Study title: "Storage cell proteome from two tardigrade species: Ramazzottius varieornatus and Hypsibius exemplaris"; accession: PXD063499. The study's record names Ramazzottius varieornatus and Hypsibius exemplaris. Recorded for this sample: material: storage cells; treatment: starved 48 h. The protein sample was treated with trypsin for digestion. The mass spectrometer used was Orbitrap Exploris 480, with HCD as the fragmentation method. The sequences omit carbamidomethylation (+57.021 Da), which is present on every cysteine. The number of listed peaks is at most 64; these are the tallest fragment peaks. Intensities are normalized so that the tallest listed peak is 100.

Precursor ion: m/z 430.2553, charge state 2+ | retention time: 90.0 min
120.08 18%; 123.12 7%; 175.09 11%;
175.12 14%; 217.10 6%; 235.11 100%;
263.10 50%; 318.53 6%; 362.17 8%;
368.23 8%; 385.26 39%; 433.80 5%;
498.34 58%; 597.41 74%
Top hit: DFVLPIR, 95%
Mods: none | Formula: C41H66N10O10 | Mass error: -0.3 ppm | Explained intensity: 91% | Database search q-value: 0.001 | Order not fixed by the main ion series: D1-F2, P5-I6
Fragment assignments: 120.08 imm. F; 175.12 y1; 235.11 a2; 263.10 b2; 362.17 b3; 368.23 y3-NH3; 385.26 y3; 498.34 y4; 597.41 y5